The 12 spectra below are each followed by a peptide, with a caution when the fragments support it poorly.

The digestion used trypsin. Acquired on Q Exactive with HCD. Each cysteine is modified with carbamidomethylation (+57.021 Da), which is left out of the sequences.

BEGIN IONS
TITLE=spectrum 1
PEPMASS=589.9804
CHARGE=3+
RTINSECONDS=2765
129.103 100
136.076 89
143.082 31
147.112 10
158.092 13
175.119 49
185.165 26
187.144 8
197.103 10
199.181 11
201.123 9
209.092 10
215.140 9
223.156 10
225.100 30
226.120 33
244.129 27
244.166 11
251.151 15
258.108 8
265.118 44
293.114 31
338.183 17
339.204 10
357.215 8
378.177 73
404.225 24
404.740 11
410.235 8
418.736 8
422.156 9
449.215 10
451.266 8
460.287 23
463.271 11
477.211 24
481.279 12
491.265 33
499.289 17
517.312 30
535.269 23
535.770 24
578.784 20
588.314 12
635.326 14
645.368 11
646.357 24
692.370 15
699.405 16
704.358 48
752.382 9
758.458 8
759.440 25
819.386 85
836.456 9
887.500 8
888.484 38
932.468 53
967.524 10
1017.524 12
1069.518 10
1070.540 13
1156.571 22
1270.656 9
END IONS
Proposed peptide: none found

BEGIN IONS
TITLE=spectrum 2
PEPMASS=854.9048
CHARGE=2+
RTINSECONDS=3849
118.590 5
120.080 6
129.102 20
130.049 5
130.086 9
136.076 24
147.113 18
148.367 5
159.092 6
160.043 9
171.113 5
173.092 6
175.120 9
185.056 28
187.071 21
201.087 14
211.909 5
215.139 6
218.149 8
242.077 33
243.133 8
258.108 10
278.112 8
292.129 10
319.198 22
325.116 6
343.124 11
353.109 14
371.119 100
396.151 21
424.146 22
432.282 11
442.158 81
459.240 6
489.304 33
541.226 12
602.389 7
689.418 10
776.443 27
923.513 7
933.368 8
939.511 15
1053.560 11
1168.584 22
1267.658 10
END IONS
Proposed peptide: SN[-17.0265]GEAVDNYSSLGLTAK (0.75); alternatively another sequence or form (0.25)
Peaks accounted for: 147.113: y_1+; 218.149: y_2+; 319.198: y_3+; 432.282: y_4+; 489.304: y_5+; 602.389: y_6+; 689.418: y_7+; 776.443: y_8+; 939.511: y_9+; 1053.560: y_10+; 1168.584: y_11+; 1267.658: y_12+; 185.056: b_2+; 242.077: b_3+; 371.119: b_4+; 442.158: b_5+; 541.226: b_6+; 933.368: b_9+; 129.102: y_1-H2O+; 130.086: y_1-NH3+; 353.109: b_4-H2O+; 424.146: b_5-H2O+; 343.124: a_4+; 171.113: int AV; 173.092: int TA; 187.071: int GE; 201.087: int EA; 215.139: int LT; 258.108: int GEA; 278.112: int NY; 136.076: immonium Y

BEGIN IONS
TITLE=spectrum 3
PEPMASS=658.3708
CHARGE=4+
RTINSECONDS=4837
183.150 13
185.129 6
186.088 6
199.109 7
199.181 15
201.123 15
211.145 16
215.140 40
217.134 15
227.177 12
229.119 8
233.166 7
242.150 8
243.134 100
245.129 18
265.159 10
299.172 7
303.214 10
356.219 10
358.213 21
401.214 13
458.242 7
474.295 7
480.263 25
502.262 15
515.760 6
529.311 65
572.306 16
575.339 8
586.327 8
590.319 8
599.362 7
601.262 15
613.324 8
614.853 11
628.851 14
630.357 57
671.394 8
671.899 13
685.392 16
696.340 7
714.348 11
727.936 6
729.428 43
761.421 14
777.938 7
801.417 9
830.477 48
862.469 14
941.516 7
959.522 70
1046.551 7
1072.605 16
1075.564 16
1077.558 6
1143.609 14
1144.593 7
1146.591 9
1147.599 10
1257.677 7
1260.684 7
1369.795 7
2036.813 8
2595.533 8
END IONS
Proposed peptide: IPFLQSDKVDLILANMTVTPERK selected as M+2 (0.99)
PTMs: none; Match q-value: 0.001; Order not fixed by the main ion series: I1-P2, L4-Q5, S6-D7, K8-D10, N15-M16, P20-E21, R22-K23
Peaks accounted for: 303.214: y_2+; 529.311: y_4+; 265.159: y_4++; 630.357: y_5+; 729.428: y_6+; 830.477: y_7+; 1075.564: y_9+; 1146.591: y_10+; 211.145: b_2+; 358.213: b_3+; 599.362: b_5+; 801.417: b_7+; 1143.609: b_10+; 572.306: b_10++; 628.851: b_11++; 685.392: b_12++; 941.516: b_17-H2O++; 183.150: a_2+; 299.172: int LAN; 1147.599: y_10+ M+1

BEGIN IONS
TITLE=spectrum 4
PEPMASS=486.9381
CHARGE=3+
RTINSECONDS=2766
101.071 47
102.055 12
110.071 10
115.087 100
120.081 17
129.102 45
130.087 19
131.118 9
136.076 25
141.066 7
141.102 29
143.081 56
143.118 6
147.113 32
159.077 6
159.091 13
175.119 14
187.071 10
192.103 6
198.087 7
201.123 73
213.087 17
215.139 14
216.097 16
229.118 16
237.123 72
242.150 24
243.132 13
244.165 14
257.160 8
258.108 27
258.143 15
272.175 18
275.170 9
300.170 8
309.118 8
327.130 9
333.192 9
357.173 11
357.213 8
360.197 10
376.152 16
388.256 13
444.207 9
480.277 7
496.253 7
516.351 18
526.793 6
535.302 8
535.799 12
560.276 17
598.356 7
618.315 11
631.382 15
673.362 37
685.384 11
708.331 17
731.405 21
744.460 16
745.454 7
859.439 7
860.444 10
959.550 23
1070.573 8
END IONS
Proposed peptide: AADLQSQLDKLQK selected as M+1 (0.99)
PTMs: none; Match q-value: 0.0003; Order not fixed by the main ion series: L4-Q5, S6-Q7
Peaks accounted for: 147.113: y_1+; 275.170: y_2+; 388.256: y_3+; 516.351: y_4+; 631.382: y_5+; 744.460: y_6+; 959.550: y_8+; 480.277: y_8++; 143.081: b_2+; 258.108: b_3+; 129.102: y_1-H2O+; 130.087: y_1-NH3+; 257.160: y_2-H2O+; 258.143: y_2-NH3+; 1070.573: y_9-NH3+; 535.302: y_9-H2O++; 535.799: y_9-NH3++; 115.087: a_2+; 357.213: int LDK; 444.207: int DLQS; 101.071: immonium Q

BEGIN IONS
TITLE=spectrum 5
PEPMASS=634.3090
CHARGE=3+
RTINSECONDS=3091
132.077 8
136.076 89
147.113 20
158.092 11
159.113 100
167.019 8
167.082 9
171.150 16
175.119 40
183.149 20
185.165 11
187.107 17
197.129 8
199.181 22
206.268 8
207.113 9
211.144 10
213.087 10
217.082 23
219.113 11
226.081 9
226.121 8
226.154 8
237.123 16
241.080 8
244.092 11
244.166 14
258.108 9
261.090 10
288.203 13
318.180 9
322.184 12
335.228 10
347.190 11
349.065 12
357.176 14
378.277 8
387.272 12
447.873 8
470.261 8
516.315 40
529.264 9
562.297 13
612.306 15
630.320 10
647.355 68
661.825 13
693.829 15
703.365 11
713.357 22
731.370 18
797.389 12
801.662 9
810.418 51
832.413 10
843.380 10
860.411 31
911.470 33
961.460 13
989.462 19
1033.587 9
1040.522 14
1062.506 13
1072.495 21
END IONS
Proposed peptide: VRDASTTEETYMEVIR selected as M+1 (0.99)
PTMs: none; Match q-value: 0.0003; Order not fixed by the main ion series: V1-T6
Peaks accounted for: 175.119: y_1+; 288.203: y_2+; 387.272: y_3+; 516.315: y_4+; 647.355: y_5+; 810.418: y_6+; 911.470: y_7+; 630.320: b_6+; 731.370: b_7+; 860.411: b_8+; 989.462: b_9+; 158.092: y_1-NH3+; 612.306: b_6-H2O+; 713.357: b_7-H2O+; 843.380: b_8-NH3+; 1072.495: b_10-H2O+; 832.413: a_8+; 961.460: a_9+; 261.090: int ME; 136.076: immonium Y

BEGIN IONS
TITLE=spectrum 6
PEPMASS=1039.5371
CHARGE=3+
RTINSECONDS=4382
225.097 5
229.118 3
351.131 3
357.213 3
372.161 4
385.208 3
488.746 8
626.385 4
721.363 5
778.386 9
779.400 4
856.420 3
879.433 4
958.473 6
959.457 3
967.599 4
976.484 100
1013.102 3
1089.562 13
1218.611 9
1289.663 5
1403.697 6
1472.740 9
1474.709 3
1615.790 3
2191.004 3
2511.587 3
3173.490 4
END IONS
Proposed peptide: LKDLGVDLIDVSSGGTAANAEIPTGPGYQTR selected as M+1 (0.90)
PTMs: none; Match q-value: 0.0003; Order not fixed by the main ion series: L1-D3, L4-V6, D7-I9, D10-A17, P26-R31
Peaks accounted for: 721.363: y_6+; 778.386: y_7+; 879.433: y_8+; 976.484: y_9+; 488.746: y_9++; 1089.562: y_10+; 1218.611: y_11+; 1289.663: y_12+; 1403.697: y_13+; 1474.709: y_14+; 357.213: b_3+; 626.385: b_6+; 967.599: b_9+; 958.473: y_9-H2O+; 959.457: y_9-NH3+; 229.118: int DL; 385.208: int DLGV

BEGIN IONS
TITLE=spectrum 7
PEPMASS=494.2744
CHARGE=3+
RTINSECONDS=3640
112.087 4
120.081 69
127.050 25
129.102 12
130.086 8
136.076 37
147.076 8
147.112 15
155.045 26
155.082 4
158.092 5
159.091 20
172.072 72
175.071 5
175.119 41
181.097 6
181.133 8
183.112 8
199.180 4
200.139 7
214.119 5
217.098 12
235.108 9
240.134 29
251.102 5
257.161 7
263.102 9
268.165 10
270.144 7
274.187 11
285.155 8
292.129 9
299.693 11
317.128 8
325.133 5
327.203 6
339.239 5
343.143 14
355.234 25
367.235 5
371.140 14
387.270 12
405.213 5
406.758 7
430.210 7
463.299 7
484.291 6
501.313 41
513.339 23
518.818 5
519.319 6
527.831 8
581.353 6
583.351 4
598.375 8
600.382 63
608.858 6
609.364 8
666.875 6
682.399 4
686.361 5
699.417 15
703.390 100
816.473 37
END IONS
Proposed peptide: FDYQLLTPGLRR selected as M+2 (0.85); alternatively FDYQ[+0.9840]LLTPGLRR selected as M+1 (0.05)
PTMs: none; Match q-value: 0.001; Order not fixed by the main ion series: F1-D2, Y3-Q4, P8-R11
Peaks accounted for for the first candidate: 175.119: y_1+; 598.375: y_5+; 299.693: y_5++; 699.417: y_6+; 406.758: y_7++; 463.299: y_8++; 608.858: y_10++; 263.102: b_2+; 158.092: y_1-NH3+; 484.291: y_4-NH3+; 581.353: y_5-NH3+; 682.399: y_6-NH3+; 518.818: y_9-NH3++; 235.108: a_2+; 268.165: int PGL; 355.234: int QLL; 405.213: int YQL; 112.087: immonium R-NH3; 120.081: immonium F; 136.076: immonium Y; 519.319: y_9-NH3++ M+1; 609.364: y_10++ M+1

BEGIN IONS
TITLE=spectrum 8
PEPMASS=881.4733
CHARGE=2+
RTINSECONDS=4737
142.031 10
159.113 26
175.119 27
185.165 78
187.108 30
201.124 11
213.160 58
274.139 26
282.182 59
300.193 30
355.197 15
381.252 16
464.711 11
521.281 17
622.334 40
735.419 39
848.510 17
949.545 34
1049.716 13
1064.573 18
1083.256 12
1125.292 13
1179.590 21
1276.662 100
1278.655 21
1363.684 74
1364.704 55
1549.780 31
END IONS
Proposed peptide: no confident match

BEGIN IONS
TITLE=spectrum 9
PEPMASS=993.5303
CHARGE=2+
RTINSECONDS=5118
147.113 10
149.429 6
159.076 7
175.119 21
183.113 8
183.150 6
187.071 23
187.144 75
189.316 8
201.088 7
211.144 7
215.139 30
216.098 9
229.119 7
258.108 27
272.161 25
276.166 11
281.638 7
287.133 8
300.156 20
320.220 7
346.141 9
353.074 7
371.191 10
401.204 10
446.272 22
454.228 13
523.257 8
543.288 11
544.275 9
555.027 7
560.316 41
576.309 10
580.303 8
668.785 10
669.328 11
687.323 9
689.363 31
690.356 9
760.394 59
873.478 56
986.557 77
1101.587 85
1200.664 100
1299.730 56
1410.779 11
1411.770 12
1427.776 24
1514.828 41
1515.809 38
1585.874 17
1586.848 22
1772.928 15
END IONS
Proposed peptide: TLGEASQVVDLLAENGLSR[+14.0157] (0.45); alternatively another sequence or form (0.55)
Peaks accounted for: 276.166: y_2+; 446.272: y_4+; 560.316: y_5+; 689.363: y_6+; 760.394: y_7+; 873.478: y_8+; 986.557: y_9+; 1101.587: y_10+; 1200.664: y_11+; 1299.730: y_12+; 1427.776: y_13+; 1514.828: y_14+; 1585.874: y_15+; 215.139: b_2+; 272.161: b_3+; 401.204: b_4+; 687.323: b_7+; 543.288: y_5-NH3+; 1410.779: y_13-NH3+; 454.228: b_5-H2O+; 669.328: b_7-H2O+; 187.144: a_2+; 159.076: int AS; 187.071: int GE; 201.088: int EA; 216.098: int SQ; 229.119: int DL; 258.108: int GEA; 287.133: int ASQ; 300.156: int LGE; 371.191: int LGEA

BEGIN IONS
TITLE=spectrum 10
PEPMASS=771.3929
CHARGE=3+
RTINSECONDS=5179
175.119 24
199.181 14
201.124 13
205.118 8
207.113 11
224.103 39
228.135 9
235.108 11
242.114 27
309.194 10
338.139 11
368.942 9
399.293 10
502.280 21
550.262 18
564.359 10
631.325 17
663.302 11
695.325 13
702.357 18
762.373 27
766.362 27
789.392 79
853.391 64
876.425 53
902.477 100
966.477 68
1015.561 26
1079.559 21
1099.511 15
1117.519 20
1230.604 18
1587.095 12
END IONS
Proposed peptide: YAGKDQVNPGSLILSAEM[+15.9949]MLR selected as M+3 (0.60); alternatively YAGKDQVNPGSLILSAEMM[+15.9949]LR selected as M+3 (0.40)
Peaks accounted for for the first candidate: 175.119: y_1+; 695.325: y_5+; 766.362: y_6+; 853.391: y_7+; 966.477: y_8+; 1079.559: y_9+; 235.108: b_2+; 663.302: b_6+; 762.373: b_7+; 876.425: b_8+; 1117.519: b_11+; 1230.604: b_12+; 502.280: y_4-CH4SO+; 702.357: y_6-CH4SO+; 789.392: y_7-CH4SO+; 902.477: y_8-CH4SO+; 1015.561: y_9-CH4SO+; 631.325: y_11-H2O++; 1099.511: b_11-H2O+; 550.262: b_11-H2O++; 207.113: a_2+; 201.124: int SL; 224.103: int PGS-H2O; 228.135: int QV; 242.114: int PGS

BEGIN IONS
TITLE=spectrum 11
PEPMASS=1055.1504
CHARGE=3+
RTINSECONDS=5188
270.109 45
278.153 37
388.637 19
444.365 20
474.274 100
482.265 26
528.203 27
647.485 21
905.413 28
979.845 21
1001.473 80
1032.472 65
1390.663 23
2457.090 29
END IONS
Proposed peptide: DVSEMDKVQPGDVLVSDMTDPDWEPVMK selected as M+1 (0.60); alternatively another sequence or form (0.40)
Peaks accounted for: 278.153: y_2+; 474.274: y_4+; 1001.473: y_8+; 1032.472: b_9+; 270.109: int PGD

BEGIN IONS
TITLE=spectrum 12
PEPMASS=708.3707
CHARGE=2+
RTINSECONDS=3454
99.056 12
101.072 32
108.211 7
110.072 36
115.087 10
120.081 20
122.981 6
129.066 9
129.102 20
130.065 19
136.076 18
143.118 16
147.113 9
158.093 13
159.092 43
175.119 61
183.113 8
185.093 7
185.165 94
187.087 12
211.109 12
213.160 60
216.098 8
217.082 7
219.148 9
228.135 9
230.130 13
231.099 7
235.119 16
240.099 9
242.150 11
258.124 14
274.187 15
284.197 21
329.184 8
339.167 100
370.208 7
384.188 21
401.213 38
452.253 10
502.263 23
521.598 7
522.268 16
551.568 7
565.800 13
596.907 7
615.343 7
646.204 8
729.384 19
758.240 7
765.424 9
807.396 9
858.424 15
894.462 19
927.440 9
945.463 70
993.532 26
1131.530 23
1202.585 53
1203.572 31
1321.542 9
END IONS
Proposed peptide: VIAWSENLTPER selected as M+1 (0.99)
PTMs: none; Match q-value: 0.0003; Order not fixed by the main ion series: V1-I2, P10-E11
Peaks accounted for: 175.119: y_1+; 401.213: y_3+; 502.263: y_4+; 615.343: y_5+; 729.384: y_6+; 858.424: y_7+; 945.463: y_8+; 1131.530: y_9+; 1202.585: y_10+; 213.160: b_2+; 284.197: b_3+; 158.093: y_1-NH3+; 384.188: y_3-NH3+; 927.440: y_8-H2O+; 185.165: a_2+; 217.082: int SE; 228.135: int NL; 230.130: int AW-CO; 258.124: int AW; 329.184: int NLT; 159.092: immonium W